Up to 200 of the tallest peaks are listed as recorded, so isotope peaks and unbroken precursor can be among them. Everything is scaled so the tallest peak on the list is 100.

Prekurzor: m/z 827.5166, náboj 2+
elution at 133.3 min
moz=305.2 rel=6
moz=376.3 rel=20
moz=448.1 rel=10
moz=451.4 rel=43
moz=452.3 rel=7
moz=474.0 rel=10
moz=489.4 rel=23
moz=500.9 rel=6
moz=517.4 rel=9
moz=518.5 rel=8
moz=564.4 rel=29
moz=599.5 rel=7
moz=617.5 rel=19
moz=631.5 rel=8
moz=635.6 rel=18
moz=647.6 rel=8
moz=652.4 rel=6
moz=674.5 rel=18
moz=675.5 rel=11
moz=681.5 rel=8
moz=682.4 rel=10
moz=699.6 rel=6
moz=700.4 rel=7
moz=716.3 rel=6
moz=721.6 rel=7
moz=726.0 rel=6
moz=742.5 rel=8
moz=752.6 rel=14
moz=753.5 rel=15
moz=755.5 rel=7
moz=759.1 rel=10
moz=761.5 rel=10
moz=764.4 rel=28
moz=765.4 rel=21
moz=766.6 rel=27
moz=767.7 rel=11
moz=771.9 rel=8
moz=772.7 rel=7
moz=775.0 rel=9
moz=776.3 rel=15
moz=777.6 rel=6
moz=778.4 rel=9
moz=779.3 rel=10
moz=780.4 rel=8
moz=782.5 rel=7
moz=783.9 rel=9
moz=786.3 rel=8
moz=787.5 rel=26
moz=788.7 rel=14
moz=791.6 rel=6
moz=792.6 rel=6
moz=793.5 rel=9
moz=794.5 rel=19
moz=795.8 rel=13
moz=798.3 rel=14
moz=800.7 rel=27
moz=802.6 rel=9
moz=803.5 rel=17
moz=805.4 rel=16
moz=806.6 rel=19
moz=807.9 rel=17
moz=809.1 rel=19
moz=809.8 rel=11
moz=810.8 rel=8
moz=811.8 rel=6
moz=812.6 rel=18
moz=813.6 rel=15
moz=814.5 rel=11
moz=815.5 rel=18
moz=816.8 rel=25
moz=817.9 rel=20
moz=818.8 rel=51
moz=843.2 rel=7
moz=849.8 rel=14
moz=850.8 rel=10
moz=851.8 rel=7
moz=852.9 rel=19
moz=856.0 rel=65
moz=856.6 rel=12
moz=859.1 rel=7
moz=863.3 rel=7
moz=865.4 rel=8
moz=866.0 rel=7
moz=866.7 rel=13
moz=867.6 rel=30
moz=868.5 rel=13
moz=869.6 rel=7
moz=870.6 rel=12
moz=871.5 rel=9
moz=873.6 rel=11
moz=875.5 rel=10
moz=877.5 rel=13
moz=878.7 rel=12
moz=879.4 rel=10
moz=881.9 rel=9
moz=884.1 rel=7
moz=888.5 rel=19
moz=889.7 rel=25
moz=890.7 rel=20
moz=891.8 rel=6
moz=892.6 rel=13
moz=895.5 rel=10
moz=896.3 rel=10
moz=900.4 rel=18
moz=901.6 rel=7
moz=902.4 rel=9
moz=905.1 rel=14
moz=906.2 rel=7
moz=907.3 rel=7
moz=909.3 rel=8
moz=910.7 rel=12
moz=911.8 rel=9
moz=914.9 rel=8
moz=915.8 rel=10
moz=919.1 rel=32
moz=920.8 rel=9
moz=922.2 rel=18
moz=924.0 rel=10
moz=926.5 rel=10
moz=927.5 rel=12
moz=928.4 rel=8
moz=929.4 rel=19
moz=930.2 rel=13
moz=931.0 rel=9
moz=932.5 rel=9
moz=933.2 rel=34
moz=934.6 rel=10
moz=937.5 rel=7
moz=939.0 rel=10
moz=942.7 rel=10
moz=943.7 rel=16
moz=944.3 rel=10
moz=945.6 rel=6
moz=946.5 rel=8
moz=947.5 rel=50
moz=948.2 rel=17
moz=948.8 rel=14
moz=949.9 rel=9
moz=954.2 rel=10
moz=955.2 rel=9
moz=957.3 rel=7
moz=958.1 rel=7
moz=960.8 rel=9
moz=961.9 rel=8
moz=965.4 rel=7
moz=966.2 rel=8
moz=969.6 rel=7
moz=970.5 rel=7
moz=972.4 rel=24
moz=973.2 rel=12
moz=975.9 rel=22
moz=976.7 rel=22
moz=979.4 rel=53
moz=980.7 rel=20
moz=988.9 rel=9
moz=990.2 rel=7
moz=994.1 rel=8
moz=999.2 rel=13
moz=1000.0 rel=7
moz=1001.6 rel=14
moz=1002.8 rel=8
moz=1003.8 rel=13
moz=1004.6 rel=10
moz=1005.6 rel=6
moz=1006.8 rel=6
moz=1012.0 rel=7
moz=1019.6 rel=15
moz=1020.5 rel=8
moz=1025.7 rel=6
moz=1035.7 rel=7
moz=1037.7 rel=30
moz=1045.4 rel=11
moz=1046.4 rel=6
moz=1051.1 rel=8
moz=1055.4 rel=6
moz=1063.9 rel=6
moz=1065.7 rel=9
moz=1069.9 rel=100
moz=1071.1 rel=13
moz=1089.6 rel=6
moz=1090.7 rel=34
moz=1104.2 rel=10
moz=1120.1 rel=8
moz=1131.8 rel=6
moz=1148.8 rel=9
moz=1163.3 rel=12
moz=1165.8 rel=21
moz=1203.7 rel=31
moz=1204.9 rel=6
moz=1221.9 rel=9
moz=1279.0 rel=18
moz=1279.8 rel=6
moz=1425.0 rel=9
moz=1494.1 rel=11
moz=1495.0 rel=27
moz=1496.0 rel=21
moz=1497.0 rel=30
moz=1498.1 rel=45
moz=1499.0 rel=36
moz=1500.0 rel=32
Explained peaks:
451.4	y1 +K[TMTpro]
564.4	y2 +L
635.6	y3 +A
766.6	y4 +M
867.6	y5 +T
980.7	y6 +L
1037.7	y7 +G
376.3	b1 +[TMTpro]-A
489.4	b2 +I
617.5	b3 +Q
674.5	b4 +G
787.5	b5 +L
888.5	b6 +T
1019.6	b7 +M
1090.7	b8 +A
1203.7	b9 +L
599.5	b3-H2O
870.6	b6-H2O
1001.6	b7-H2O
818.8	p-H2O^2
452.3	y1+i
767.7	y4+i
868.5	y5+i
1002.8	b7-H2O+i
1020.5	b7+i
Best candidate: [TMTpro]-AIQGLTMALK[TMTpro] 0.99
Modified residues: a TMTpro tag on the N-terminus and a TMTpro tag on K10
Calculated monoisotopic mass: 1653.0144 Da
Mass error: +2.5 ppm
Protein's organism: Homo sapiens
Order taken from the database: none

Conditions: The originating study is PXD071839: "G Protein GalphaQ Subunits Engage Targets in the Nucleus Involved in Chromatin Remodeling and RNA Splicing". The sample derives from Homo sapiens. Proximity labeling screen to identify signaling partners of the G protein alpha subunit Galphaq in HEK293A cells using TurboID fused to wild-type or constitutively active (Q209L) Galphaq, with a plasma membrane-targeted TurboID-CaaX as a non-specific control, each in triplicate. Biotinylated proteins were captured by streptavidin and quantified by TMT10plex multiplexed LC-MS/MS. Sample conditions: strain: HEK293A; material: cells; extract: streptavidin pulldown of biotinylated proteins; multiplexed conditions: Galphaq(Q209L)-TurboID, Galphaq(wild type)-TurboID, TurboID-CaaX control. Digested with trypsin. Spectra from Orbitrap Fusion, fragmentation method CID. Expect fragment mass errors of up to 0.5 m/z.